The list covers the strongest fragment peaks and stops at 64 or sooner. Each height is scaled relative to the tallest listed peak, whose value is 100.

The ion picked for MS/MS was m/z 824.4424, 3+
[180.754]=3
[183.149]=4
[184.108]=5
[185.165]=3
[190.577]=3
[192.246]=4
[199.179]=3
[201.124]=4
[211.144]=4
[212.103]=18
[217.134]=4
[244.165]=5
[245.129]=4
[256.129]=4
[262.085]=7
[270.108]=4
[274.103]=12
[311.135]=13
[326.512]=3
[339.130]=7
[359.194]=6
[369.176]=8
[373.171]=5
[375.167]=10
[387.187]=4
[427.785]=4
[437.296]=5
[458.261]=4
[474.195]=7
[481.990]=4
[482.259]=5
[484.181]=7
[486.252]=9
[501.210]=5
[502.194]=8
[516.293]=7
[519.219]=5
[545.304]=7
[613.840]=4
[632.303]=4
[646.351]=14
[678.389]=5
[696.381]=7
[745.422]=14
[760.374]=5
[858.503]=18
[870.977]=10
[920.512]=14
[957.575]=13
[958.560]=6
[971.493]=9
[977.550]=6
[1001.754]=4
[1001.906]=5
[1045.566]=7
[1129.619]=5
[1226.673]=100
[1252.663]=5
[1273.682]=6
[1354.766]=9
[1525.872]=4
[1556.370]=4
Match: SGPNYIVSEGLKPGDVIVTAGIER [90%]
Share of listed intensity explained: 62%; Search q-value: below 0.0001; Protein: Multidrug resistance protein, AcrA/AcrE family (CT1288, Q8KCW9); Position in protein: 345-368; Observed mass: 2470.305 Da; Order not shown by the fragments: S1-Y5, S8-L11, G14-D15, A20-R24
Peak labels: 184.108: PN-28 internal, 201.124: VT internal, 212.103: PN internal, 270.108: PGD internal, 274.103: SEG internal, 339.130: b4-17, 369.176: PGDV internal, 373.171: VSEG internal, 375.167: PNY internal, 387.187: SEGL internal, 482.259: PGDVI internal, 501.210: b5-18, 502.194: b5-17, 519.219: b5, 545.304: y5, 613.840: y12^2, 632.303: b6, 646.351: y6, 745.422: y7, 858.503: y8, 870.977: y17^2, 920.512: y18^2, 957.575: y9, 1129.619: y11, 1226.673: y12, 1354.766: y13

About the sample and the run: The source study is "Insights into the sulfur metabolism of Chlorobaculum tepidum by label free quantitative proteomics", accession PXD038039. Sample: Chlorobaculum tepidum TLS. Sample details: material: whole cell lysate; time: 40 hours post incubation. Digestion enzyme: trypsin. Dissociation method: HCD.